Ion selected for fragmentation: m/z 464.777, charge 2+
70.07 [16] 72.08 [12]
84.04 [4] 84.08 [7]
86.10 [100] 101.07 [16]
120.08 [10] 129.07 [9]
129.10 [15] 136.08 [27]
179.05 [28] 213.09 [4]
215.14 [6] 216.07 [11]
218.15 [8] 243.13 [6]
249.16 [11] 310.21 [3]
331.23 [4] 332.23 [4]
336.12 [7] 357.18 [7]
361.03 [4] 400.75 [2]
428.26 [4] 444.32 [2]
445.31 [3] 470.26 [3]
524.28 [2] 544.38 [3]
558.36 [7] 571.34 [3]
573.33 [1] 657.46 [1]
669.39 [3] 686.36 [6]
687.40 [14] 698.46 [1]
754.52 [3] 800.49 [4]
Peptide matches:
1) GAIENLLAK - 99%
Modifications: none
Elemental formula: C41H73N11O13
Bond coverage: 6 of 8
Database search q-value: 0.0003
Protein: E3 ubiquitin-protein ligase TRIM33 (Trim33, Q99PP7)
Position in protein: 337-345
Precursor neutral mass: 927.539 Da
Order not shown by the fragments: G1-A2, A8-K9
Ions assigned:
70.07 [16] [?] 72.08 [12] [?]
84.04 [4] [imm E-H2O] 84.08 [7] [imm K-NH3]
86.10 [100] [imm L/I] 101.07 [16] [a2]
120.08 [10] [?] 129.07 [9] [b2]
129.10 [15] [y1-H2O] 136.08 [27] [?]
179.05 [28] [?] 213.09 [4] [?]
215.14 [6] [int. IE-CO] 216.07 [11] [?]
218.15 [8] [y2] 243.13 [6] [int. IE]
249.16 [11] [?] 310.21 [3] [?]
331.23 [4] [y3] 332.23 [4] [?]
336.12 [7] [?] 357.18 [7] [int. IEN]
361.03 [4] [?] 400.75 [2] [y7++]
428.26 [4] [?] 444.32 [2] [y4]
445.31 [3] [?] 470.26 [3] [int. IENL]
524.28 [2] [?] 544.38 [3] [?]
558.36 [7] [y5] 571.34 [3] [?]
573.33 [1] [?] 657.46 [1] [?]
669.39 [3] [y6-H2O] 686.36 [6] [?]
687.40 [14] [y6] 698.46 [1] [?]
754.52 [3] [?] 800.49 [4] [y7]

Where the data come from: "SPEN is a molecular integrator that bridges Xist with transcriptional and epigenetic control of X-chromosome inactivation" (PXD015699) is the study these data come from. Species: Mus musculus. Sample conditions: material: nuclear extract; extract: GFP-trap immunoprecipitate. The digest was prepared with trypsin. Acquisition: HCD on Q Exactive HF-X.